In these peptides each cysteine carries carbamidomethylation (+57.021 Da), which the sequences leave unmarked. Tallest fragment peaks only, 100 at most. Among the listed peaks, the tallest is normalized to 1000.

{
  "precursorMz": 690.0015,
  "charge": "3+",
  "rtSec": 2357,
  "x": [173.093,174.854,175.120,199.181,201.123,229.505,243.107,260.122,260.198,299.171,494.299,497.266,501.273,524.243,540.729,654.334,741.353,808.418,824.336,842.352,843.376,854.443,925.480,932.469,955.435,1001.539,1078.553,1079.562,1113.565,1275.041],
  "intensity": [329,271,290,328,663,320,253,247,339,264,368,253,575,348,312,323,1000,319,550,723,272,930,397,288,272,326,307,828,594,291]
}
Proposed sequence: DIHGTGCTLSTAISCFLSK (90%)
Mods: only the fixed ones
Chemical formula: C87H142N24O30S2
Calculated monoisotopic mass: 2066.9765 Da
Mass error: +3.0 ppm
Intensity explained: 52%
Bonds covered: 8 of 18
Assigned peaks:
mz,ion
494.299,y4
654.334,y5
741.353,y6
854.443,y7
925.480,y8
1113.565,y10
524.243,b5
842.352,b8
955.435,b9
824.336,b8-H2O
201.123,a2
173.093,int TA

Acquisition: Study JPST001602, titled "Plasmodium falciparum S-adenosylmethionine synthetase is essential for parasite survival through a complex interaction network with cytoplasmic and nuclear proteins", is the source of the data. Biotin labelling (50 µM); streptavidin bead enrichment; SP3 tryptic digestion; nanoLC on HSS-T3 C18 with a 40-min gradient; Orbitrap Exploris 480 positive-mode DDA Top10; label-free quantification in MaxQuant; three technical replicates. Recorded for this sample: organism: Plasmodium falciparum; strain: NF54; extract: streptavidin pull-down of biotinylated proteins; method: nanoLC-MS/MS Orbitrap Exploris 480 DDA positive mode. Peptides were generated by digestion with trypsin. Method used for fragmentation: HCD.